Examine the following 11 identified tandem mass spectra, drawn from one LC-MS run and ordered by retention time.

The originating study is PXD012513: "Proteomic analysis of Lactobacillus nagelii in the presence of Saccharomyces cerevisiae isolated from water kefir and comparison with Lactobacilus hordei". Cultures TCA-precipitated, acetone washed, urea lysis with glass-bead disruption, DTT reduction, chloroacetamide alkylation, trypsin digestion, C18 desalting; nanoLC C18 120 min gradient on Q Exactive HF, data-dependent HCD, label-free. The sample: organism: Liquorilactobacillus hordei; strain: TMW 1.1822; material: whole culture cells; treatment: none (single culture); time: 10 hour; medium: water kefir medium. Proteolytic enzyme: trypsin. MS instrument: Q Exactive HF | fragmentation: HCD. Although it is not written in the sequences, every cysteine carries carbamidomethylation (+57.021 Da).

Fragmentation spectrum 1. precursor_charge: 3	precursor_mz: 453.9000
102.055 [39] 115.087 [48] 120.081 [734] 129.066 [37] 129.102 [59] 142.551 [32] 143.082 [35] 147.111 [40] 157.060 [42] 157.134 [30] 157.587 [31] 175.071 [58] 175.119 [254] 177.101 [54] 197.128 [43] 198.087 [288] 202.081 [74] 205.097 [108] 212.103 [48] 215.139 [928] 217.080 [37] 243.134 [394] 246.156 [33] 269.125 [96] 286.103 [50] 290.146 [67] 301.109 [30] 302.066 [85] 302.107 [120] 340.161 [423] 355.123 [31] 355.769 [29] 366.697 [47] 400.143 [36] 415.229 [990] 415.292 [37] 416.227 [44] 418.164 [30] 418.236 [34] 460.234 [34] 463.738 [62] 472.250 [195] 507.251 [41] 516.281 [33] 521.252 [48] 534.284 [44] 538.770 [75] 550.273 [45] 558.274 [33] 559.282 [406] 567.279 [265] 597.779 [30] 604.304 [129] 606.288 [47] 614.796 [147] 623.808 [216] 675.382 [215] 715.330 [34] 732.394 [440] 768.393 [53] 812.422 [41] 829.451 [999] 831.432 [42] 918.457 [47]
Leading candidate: IESSNPGGSIKDR, probability 99%
Chemical formula: C55H94N18O22
Mass error: -0.6 ppm
Species: Liquorilactobacillus hordei
Measured neutral mass: 1358.678 Da
Residues whose order the peaks leave open: G8-I10
Explained peaks:
| m/z | ion |
|---|---|
| 175.119 | y1 |
| 290.146 | y2 |
| 418.236 | y3 |
| 675.382 | y6 |
| 732.394 | y7 |
| 366.697 | y7^2 |
| 829.451 | y8 |
| 415.229 | y8^2 |
| 472.250 | y9^2 |
| 559.282 | y11^2 |
| 623.808 | y12^2 |
| 243.134 | b2 |
| 812.422 | y8-NH3 |
| 463.738 | y9-NH3^2 |
| 507.251 | y10-NH3^2 |
| 550.273 | y11-H2O^2 |
| 614.796 | y12-H2O^2 |
| 215.139 | a2 |
| 157.060 | int SS-H2O |
| 175.071 | int SS |
| 202.081 | int SN |
| 212.103 | int NP |
| 217.080 | int ES |
| 269.125 | int NPG |
| 102.055 | immonium E |

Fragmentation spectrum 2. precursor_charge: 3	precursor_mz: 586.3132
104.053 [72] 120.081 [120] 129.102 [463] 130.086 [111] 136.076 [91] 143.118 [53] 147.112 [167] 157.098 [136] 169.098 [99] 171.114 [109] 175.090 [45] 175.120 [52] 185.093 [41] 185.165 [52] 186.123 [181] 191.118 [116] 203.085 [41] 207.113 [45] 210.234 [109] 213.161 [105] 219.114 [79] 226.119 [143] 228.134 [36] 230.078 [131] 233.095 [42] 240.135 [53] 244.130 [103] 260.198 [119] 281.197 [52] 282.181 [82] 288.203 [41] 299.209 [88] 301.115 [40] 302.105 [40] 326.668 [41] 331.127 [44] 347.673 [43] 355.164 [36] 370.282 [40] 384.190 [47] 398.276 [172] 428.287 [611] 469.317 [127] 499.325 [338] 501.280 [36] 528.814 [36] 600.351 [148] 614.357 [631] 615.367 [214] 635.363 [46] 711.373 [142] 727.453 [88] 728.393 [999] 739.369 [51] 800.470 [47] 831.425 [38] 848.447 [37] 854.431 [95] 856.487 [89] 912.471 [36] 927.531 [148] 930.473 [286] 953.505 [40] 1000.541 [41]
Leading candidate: GKIVAMTGDGVNDAPALK, probability 99%
Chemical formula: C75H129N21O25S
Mass error: -0.7 ppm
Measured neutral mass: 1755.918 Da
Residues whose order the peaks leave open: G1-K2, T7-G10, P15-A16
Explained peaks:
| m/z | ion |
|---|---|
| 147.112 | y1 |
| 260.198 | y2 |
| 428.287 | y4 |
| 499.325 | y5 |
| 614.357 | y6 |
| 728.393 | y7 |
| 186.123 | b2 |
| 299.209 | b3 |
| 398.276 | b4 |
| 469.317 | b5 |
| 600.351 | b6 |
| 930.473 | b10 |
| 129.102 | y1-H2O |
| 130.086 | y1-NH3 |
| 711.373 | y7-NH3 |
| 169.098 | b2-NH3 |
| 281.197 | b3-H2O |
| 282.181 | b3-NH3 |
| 912.471 | b10-H2O |
| 370.282 | a4 |
| 143.118 | int VA-CO |
| 157.098 | int GV |
| 171.114 | int VA |
| 175.090 | int AM-CO |
| 185.165 | int IV-CO |
| 203.085 | int AM |
| 213.161 | int IV |
| 230.078 | int ND |
| 233.095 | int MT |
| 240.135 | int APA |
| 301.115 | int NDA |
| 331.127 | int TGDG |
| 355.164 | int DAPA |
| 104.053 | immonium M |

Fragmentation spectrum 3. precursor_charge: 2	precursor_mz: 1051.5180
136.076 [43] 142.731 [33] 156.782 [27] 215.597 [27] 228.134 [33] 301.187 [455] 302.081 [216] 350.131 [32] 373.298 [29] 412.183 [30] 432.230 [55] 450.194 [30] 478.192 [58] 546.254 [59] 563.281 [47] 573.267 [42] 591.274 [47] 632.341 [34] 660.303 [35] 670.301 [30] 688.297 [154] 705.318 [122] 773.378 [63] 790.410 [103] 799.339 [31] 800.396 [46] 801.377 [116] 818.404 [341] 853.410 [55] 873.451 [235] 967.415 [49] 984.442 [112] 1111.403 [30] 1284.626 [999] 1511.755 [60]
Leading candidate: AGYGELNIPANEPGSSIMPGK, probability 90%
Chemical formula: C91H144N24O31S
Mass error: +3.1 ppm
Species: Liquorilactobacillus hordei
Measured neutral mass: 2101.021 Da
Residues whose order the peaks leave open: A1-E5, P9-E12, P13-S15, S16-I17, P19-K21
Explained peaks:
| m/z | ion |
|---|---|
| 301.187 | y3 |
| 432.230 | y4 |
| 632.341 | y6 |
| 873.451 | y9 |
| 1284.626 | y13 |
| 1511.755 | y15 |
| 478.192 | b5 |
| 591.274 | b6 |
| 705.318 | b7 |
| 818.404 | b8 |
| 573.267 | b6-H2O |
| 688.297 | b7-NH3 |
| 800.396 | b8-H2O |
| 801.377 | b8-NH3 |
| 563.281 | a6 |
| 790.410 | a8 |
| 228.134 | int LN |
| 412.183 | int PANE |
| 136.076 | immonium Y |

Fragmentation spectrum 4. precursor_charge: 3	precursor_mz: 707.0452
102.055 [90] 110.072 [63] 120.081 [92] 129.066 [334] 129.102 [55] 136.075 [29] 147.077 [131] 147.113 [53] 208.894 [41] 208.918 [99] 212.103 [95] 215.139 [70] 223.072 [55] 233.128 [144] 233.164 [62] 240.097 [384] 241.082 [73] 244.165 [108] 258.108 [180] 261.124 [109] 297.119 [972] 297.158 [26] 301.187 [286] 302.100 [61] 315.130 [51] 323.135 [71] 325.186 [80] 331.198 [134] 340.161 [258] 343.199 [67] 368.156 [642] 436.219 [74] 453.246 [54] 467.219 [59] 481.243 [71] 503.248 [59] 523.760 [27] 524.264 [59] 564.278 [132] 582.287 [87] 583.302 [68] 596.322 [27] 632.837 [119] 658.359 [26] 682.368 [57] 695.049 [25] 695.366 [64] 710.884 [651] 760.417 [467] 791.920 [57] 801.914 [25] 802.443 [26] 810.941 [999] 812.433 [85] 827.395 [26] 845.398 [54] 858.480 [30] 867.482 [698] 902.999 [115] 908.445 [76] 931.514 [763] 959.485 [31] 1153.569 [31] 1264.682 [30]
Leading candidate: EQGALTVGVVTRPFSFEGPK, probability 99%
Chemical formula: C96H151N25O29
Mass error: +1.3 ppm
Measured neutral mass: 2118.114 Da
Residues whose order the peaks leave open: E1-Q2, T11-R12, P13-E17
Explained peaks:
| m/z | ion |
|---|---|
| 147.113 | y1 |
| 244.165 | y2 |
| 301.187 | y3 |
| 908.445 | y8 |
| 583.302 | y10^2 |
| 632.837 | y11^2 |
| 682.368 | y12^2 |
| 710.884 | y13^2 |
| 760.417 | y14^2 |
| 810.941 | y15^2 |
| 867.482 | y16^2 |
| 902.999 | y17^2 |
| 931.514 | y18^2 |
| 258.108 | b2 |
| 315.130 | b3 |
| 129.102 | y1-H2O |
| 524.264 | y9-NH3^2 |
| 858.480 | y16-H2O^2 |
| 240.097 | b2-H2O |
| 241.082 | b2-NH3 |
| 297.119 | b3-H2O |
| 368.156 | b4-H2O |
| 481.243 | b5-H2O |
| 582.287 | b6-H2O |
| 102.055 | a1 |
| 129.066 | int GA |
| 215.139 | int LT |
| 343.199 | int GALT |
| 120.081 | immonium F |

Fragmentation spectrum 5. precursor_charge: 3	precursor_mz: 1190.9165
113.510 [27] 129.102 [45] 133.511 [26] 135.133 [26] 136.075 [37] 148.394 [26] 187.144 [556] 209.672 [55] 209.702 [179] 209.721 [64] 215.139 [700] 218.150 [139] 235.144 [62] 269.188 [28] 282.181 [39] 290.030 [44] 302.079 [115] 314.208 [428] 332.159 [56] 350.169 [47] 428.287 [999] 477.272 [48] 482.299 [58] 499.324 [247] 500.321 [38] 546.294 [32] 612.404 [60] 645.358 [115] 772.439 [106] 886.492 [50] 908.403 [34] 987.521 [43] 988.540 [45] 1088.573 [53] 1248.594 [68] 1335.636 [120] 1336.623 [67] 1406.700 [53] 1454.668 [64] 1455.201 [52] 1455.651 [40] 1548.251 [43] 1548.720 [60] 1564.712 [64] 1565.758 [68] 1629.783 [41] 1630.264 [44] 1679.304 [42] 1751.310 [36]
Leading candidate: TIVYSVNDDTLTNDDKIVSAASCTTNCLAPLAK, probability 90%
Chemical formula: C150H248N40O56S2
Mass error: +1.3 ppm
Species: Liquorilactobacillus hordei
Measured neutral mass: 3569.728 Da
Residues whose order the peaks leave open: T1-I2, S5-V6, N7-A20, P30-L31, A32-K33
Explained peaks:
| m/z | ion |
|---|---|
| 218.150 | y2 |
| 428.287 | y4 |
| 499.324 | y5 |
| 612.404 | y6 |
| 772.439 | y7 |
| 886.492 | y8 |
| 987.521 | y9 |
| 1088.573 | y10 |
| 1248.594 | y11 |
| 1335.636 | y12 |
| 1406.700 | y13 |
| 1454.668 | y27^2 |
| 215.139 | b2 |
| 314.208 | b3 |
| 477.272 | b4 |
| 129.102 | y1-H2O |
| 482.299 | y5-NH3 |
| 546.294 | b5-H2O |
| 645.358 | b6-H2O |
| 187.144 | a2 |
| 282.181 | int LAP |
| 332.159 | int VYS-H2O |
| 350.169 | int VYS |
| 136.075 | immonium Y |

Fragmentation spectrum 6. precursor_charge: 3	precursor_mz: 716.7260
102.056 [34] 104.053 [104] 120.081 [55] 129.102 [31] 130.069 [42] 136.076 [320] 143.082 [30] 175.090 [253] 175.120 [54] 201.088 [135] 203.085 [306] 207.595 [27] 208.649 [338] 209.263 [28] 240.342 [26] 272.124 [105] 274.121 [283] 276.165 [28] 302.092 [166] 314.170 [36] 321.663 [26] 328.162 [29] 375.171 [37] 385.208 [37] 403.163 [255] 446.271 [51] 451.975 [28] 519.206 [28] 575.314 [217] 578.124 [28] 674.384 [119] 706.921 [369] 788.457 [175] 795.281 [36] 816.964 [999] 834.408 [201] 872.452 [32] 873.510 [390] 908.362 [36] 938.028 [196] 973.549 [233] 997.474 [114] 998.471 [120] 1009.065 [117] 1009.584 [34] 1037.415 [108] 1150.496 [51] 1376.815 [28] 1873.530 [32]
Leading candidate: MAAEIGYPVLVRPSYVLGGR, probability 90%
Chemical formula: C98H158N26O26S
Mass error: +0.0 ppm
Species: Liquorilactobacillus hordei
Measured neutral mass: 2147.156 Da
Residues whose order the peaks leave open: P8-G19
Explained peaks:
| m/z | ion |
|---|---|
| 175.120 | y1 |
| 706.921 | y13^2 |
| 788.457 | y14^2 |
| 816.964 | y15^2 |
| 873.510 | y16^2 |
| 938.028 | y17^2 |
| 973.549 | y18^2 |
| 1009.065 | y19^2 |
| 203.085 | b2 |
| 274.121 | b3 |
| 403.163 | b4 |
| 175.090 | a2 |
| 375.171 | a4 |
| 143.082 | int AA |
| 201.088 | int AE |
| 272.124 | int AAE |
| 314.170 | int AEI |
| 385.208 | int AAEI |
| 102.056 | immonium E |
| 104.053 | immonium M |
| 136.076 | immonium Y |

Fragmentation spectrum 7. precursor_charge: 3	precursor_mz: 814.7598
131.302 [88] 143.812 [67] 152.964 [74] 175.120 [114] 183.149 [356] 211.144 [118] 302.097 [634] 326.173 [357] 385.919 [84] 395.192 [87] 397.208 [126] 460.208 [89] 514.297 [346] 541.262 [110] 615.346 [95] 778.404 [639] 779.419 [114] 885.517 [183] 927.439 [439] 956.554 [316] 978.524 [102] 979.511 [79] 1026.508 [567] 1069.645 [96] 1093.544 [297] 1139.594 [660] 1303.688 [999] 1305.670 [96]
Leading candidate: ARADDMPIGVLPIDSIYTPIER, probability 90%
Chemical formula: C108H176N28O34S
Mass error: -2.0 ppm
Species: Liquorilactobacillus hordei
Measured neutral mass: 2441.258 Da
Residues whose order the peaks leave open: A1-G9, P12-I13, S15-I16, P19-E21
Explained peaks:
| m/z | ion |
|---|---|
| 175.120 | y1 |
| 514.297 | y4 |
| 615.346 | y5 |
| 778.404 | y6 |
| 978.524 | y8 |
| 1093.544 | y9 |
| 1303.688 | y11 |
| 927.439 | b9 |
| 1026.508 | b10 |
| 1139.594 | b11 |
| 183.149 | int PI-CO |
| 211.144 | int PI |
| 302.097 | int ADD |
| 326.173 | int PID |

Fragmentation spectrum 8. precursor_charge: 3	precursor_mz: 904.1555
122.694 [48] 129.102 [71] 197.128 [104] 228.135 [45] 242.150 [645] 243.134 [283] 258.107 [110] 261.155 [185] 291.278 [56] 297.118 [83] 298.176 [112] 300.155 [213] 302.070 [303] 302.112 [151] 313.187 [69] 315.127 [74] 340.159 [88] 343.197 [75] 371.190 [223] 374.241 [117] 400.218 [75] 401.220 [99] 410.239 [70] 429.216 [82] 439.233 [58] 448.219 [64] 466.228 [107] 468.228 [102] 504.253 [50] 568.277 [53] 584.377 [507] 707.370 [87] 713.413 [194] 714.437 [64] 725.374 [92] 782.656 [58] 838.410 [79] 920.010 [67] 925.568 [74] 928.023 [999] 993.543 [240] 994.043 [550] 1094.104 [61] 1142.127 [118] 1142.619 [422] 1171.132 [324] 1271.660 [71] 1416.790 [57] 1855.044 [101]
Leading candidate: GALEGPSLMPGGQVEAYKLVEPILNK, probability 90%
Chemical formula: C122H200N30O37S
Mass error: +1.3 ppm
Species: Liquorilactobacillus hordei
Measured neutral mass: 2709.445 Da
Residues whose order the peaks leave open: G1-L3, P6-L8, P10-V14, E15-K18, L19-V20, P22-I23, N25-K26
Explained peaks:
| m/z | ion |
|---|---|
| 261.155 | y2 |
| 374.241 | y3 |
| 584.377 | y5 |
| 713.413 | y6 |
| 925.568 | y8 |
| 1416.790 | y12 |
| 1855.044 | y17 |
| 928.023 | y17^2 |
| 993.543 | y18^2 |
| 1142.127 | y21^2 |
| 242.150 | b3 |
| 371.190 | b4 |
| 725.374 | b8 |
| 129.102 | y1-H2O |
| 707.370 | b8-H2O |
| 838.410 | b9-H2O |
| 343.197 | a4 |
| 228.135 | int QV |
| 243.134 | int LE |
| 298.176 | int PSL |
| 300.155 | int LEG |
| 340.159 | int PGGQ |
| 429.216 | int PSLM |
| 994.043 | y18^2+i |

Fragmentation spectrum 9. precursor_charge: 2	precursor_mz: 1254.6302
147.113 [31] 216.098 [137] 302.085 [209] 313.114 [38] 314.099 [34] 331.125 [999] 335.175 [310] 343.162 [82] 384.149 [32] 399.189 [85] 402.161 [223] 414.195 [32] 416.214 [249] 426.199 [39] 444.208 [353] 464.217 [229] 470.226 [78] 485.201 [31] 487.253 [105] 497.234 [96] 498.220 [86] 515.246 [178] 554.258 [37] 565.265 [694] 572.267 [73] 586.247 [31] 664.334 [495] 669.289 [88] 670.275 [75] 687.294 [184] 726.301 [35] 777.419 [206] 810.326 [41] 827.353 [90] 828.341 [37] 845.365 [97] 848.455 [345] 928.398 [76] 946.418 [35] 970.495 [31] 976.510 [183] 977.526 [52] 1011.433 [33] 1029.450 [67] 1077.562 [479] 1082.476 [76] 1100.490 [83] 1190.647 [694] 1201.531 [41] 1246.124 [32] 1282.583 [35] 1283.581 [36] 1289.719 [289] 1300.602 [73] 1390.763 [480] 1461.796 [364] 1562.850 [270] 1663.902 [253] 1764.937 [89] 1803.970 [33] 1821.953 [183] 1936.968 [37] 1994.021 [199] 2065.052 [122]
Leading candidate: TNDIAGDGTTTATVLTQAIVTEGMK, probability 99%
Chemical formula: C104H178N28O41S
Mass error: +1.3 ppm
Species: Liquorilactobacillus hordei
Measured neutral mass: 2507.246 Da
Residues whose order the peaks leave open: T1-N2, G23-M24
Explained peaks:
| m/z | ion |
|---|---|
| 147.113 | y1 |
| 335.175 | y3 |
| 464.217 | y4 |
| 565.265 | y5 |
| 664.334 | y6 |
| 777.419 | y7 |
| 848.455 | y8 |
| 976.510 | y9 |
| 1077.562 | y10 |
| 1190.647 | y11 |
| 1289.719 | y12 |
| 1390.763 | y13 |
| 1461.796 | y14 |
| 1562.850 | y15 |
| 1663.902 | y16 |
| 1764.937 | y17 |
| 1821.953 | y18 |
| 1994.021 | y20 |
| 2065.052 | y21 |
| 216.098 | b2 |
| 331.125 | b3 |
| 444.208 | b4 |
| 515.246 | b5 |
| 572.267 | b6 |
| 687.294 | b7 |
| 845.365 | b9 |
| 946.418 | b10 |
| 1803.970 | y18-H2O |
| 313.114 | b3-H2O |
| 314.099 | b3-NH3 |
| 426.199 | b4-H2O |
| 497.234 | b5-H2O |
| 498.220 | b5-NH3 |
| 554.258 | b6-H2O |
| 669.289 | b7-H2O |
| 670.275 | b7-NH3 |
| 726.301 | b8-H2O |
| 827.353 | b9-H2O |
| 828.341 | b9-NH3 |
| 928.398 | b10-H2O |
| 1029.450 | b11-H2O |
| 1100.490 | b12-H2O |
| 1201.531 | b13-H2O |
| 1300.602 | b14-H2O |
| 416.214 | a4 |
| 487.253 | a5 |
| 1246.124 | p-NH3^2 |
| 343.162 | int NDI |
| 414.195 | int NDIA |

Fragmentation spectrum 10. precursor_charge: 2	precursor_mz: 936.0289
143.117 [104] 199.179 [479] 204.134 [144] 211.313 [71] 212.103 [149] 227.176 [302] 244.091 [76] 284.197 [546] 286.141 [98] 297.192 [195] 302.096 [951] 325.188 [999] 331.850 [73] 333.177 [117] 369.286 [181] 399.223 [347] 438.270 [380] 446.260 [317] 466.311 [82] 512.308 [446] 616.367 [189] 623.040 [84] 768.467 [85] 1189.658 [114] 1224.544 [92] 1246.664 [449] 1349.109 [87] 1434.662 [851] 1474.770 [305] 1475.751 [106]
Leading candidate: IIGIDLGTTNSAVAVLEGK, probability 99%
Chemical formula: C82H143N21O28
Mass error: +1.1 ppm
Measured neutral mass: 1870.043 Da
Residues whose order the peaks leave open: G7-V13, A14-V15, G18-K19
Explained peaks:
| m/z | ion |
|---|---|
| 204.134 | y2 |
| 333.177 | y3 |
| 446.260 | y4 |
| 616.367 | y6 |
| 1246.664 | y13 |
| 1474.770 | y15 |
| 227.176 | b2 |
| 284.197 | b3 |
| 512.308 | b5 |
| 768.467 | y8-H2O |
| 199.179 | a2 |
| 286.141 | int GID |
| 399.223 | int IGID |

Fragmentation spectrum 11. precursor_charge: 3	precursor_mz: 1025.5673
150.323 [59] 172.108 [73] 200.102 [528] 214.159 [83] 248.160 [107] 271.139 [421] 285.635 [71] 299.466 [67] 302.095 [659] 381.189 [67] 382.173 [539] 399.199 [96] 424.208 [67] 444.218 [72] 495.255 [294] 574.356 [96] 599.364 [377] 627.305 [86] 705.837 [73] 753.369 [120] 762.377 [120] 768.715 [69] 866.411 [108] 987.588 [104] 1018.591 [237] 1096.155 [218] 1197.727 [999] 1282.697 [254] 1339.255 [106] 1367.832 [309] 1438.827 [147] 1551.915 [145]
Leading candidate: QAAQLDQEGVAANNILAGIPLGIKDNIVTK, probability 90%
Chemical formula: C134H228N38O44
Mass error: +0.9 ppm
Species: Liquorilactobacillus hordei
Measured neutral mass: 3073.680 Da
Residues whose order the peaks leave open: Q1-A2, L5-D6, Q7-E8, G9-A17, G18-I19, P20-L21, G22-D25, N26-V28, T29-K30
Explained peaks:
| m/z | ion |
|---|---|
| 248.160 | y2 |
| 574.356 | y5 |
| 987.588 | y9 |
| 1197.727 | y11 |
| 599.364 | y11^2 |
| 1367.832 | y13 |
| 1096.155 | y22^2 |
| 200.102 | b2 |
| 271.139 | b3 |
| 399.199 | b4 |
| 627.305 | b6 |
| 381.189 | b4-H2O |
| 382.173 | b4-NH3 |
| 495.255 | b5-NH3 |
| 866.411 | b8-H2O |
| 172.108 | a2 |